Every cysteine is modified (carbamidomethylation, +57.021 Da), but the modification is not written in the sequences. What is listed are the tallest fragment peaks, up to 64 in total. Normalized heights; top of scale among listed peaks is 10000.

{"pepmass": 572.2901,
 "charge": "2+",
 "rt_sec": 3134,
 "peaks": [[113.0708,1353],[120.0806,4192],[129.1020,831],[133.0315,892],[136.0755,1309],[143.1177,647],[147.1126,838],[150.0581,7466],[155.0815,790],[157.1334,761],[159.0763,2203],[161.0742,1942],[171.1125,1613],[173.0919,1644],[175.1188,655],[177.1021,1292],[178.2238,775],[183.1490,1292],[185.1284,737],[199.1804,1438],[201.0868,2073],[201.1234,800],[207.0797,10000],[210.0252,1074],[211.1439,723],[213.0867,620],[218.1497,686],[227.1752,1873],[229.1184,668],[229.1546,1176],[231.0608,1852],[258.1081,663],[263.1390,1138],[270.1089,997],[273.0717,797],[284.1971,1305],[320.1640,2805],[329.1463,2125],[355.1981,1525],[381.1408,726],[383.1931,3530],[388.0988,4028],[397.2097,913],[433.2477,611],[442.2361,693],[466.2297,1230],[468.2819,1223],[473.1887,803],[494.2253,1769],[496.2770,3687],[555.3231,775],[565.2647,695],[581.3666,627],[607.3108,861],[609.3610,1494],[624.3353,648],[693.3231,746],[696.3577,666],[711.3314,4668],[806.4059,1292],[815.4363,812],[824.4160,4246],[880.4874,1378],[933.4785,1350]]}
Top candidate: AEQPDGLILGM (almost certain, 99%)
Modifications: none; Calculated mass: 1142.5642 Da; Error: +1.3 ppm; Matched intensity: 47%; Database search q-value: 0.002; From protein: Carbamoyl-phosphate synthase [ammonia], mitochondrial (CPS1, P31327); Location: 498-508; Species: Homo sapiens; Measured neutral mass: 1142.566 Da; Order not shown by the fragments: A1-E2, P4-L7
Ion assignments: y(1) = 150.0581; a(2) = 173.0919; b(2) = 201.0868; y(2) = 207.0797; int PDG = 270.1089; int GLI = 284.1971; y(3) = 320.1640; b(3) = 329.1463; int PDGL = 383.1931; y(4) = 433.2477; int PDGLI = 496.2770; int PDGLIL = 609.3610; b(7)-H2O = 693.3231; b(7) = 711.3314; b(8)-H2O = 806.4059; y(8) = 815.4363; b(8) = 824.4160

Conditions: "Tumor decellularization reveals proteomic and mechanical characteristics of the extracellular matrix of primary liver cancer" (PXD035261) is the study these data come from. The sample analysed here came from Homo sapiens. Cleaved with trypsin. Tandem mass spectra were obtained on Orbitrap Fusion Lumos by means of HCD fragmentation.